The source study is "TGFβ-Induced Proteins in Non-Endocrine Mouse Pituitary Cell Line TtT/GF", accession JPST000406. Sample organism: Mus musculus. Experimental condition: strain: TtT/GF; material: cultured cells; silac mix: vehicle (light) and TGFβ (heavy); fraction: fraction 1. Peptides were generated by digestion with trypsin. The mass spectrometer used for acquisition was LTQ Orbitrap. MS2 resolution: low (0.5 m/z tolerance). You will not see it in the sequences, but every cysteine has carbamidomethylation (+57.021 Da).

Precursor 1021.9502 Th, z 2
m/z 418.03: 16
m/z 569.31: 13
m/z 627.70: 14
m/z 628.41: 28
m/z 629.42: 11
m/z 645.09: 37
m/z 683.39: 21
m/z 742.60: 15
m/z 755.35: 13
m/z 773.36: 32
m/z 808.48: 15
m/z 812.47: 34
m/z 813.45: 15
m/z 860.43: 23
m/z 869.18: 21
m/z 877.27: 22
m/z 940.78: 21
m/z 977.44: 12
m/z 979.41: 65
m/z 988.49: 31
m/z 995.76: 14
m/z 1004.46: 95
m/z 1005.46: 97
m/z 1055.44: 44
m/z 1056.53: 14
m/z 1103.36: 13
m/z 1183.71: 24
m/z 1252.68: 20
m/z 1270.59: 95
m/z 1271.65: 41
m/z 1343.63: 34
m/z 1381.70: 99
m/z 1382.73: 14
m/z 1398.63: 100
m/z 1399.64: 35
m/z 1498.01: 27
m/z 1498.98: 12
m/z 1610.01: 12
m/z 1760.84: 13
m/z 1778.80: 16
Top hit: CEQQVQSQDQENTSDLK(+6)
Conf.: firm
Precursor error: -4.7 ppm
Bond coverage: 9 of 16
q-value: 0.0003
From protein: Leucine-rich repeat flightless-interacting protein 1 (Lrrfip1, Q3UZ39)
Residues: 311-327
Residues the ladder does not order: C1-Q3, Q4-V5, T13-K17
Fragment matches:
418.03: b3
569.31: y5
628.41: b5-NH3
629.42: b5-NH3 isotope
683.39: y6
755.35: b6-H2O
773.36: b6
812.47: y7
860.43: b7
988.49: b8
1055.44: y9
1056.53: y9 isotope
1103.36: b9
1183.71: y10
1252.68: y11-H2O
1270.59: y11
1271.65: y11 isotope
1398.63: y12
1399.64: y12 isotope